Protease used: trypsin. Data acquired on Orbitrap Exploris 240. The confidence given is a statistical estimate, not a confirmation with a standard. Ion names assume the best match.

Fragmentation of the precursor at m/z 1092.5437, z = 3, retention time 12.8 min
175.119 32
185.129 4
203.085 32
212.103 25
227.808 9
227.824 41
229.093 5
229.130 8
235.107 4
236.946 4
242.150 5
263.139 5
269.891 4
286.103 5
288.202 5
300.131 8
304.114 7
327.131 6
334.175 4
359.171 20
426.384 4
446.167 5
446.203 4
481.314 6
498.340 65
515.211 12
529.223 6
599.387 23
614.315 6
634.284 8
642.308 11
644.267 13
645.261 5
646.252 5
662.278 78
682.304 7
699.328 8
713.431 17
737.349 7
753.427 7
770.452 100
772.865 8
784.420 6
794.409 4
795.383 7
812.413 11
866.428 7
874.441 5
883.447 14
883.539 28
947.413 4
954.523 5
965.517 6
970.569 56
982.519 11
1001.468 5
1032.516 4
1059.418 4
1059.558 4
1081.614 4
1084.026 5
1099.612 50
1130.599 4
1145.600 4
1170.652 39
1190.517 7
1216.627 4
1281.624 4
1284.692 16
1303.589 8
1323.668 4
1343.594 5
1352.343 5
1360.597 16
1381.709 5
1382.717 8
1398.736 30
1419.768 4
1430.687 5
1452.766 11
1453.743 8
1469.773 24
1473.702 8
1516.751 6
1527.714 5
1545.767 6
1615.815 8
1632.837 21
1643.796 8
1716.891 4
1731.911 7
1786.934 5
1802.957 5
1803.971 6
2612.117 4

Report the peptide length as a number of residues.
Peptide length = 31 residues.

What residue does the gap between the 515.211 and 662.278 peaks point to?
They sit 147.067 apart, and that matches phenylalanine (F) (residue mass 147.068).

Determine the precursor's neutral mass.
Applying (m/z − 1.00728) × 3 yields 3274.609 Da.

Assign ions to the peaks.
mz,ion
175.119,y1
288.202,y2
498.340,y4
599.387,y5
713.431,y6
770.452,y7
883.539,y8
970.569,y9
1099.612,y10
1170.652,y11
1284.692,y12
1398.736,y13
1469.773,y14
1632.837,y15
1731.911,y16
1802.957,y17
304.114,b3
515.211,b5
662.278,b6
947.413,b9
1303.589,b12
1360.597,b13
1473.702,b14
1643.796,b16
481.314,y4-NH3
753.427,y7-NH3
1381.709,y13-NH3
1615.815,y15-NH3
286.103,b3-H2O
644.267,b6-H2O
1059.418,b10-NH3
1527.714,b15-NH3
634.284,a6
185.129,internal-IA
212.103,internal-PN
229.093,internal-NN
235.107,internal-YA
242.150,internal-GIA
263.139,internal-VY
300.131,internal-ANN
327.131,internal-DPN
334.175,internal-AVY
359.171,internal-PNF
446.203,internal-NFPS
529.223,internal-PSTEN
642.308,internal-PSTENL
1803.971,y17 iso1

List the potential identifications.
STDPNFPSTENLGIAVYANNAESIGNTPLIR (prob. 99%)

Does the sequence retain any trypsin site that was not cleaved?
It has none.

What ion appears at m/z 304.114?
At m/z 304.114: b3, corresponding to the first 3 residues (STD), charge 1+.

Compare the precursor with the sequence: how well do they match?
That is an error of -0.4 ppm, since the calculated m/z is 1092.5441.

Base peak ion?
The signal at m/z 770.452 corresponds to y7, namely the last 7 residues (GNTPLIR), charge 1+.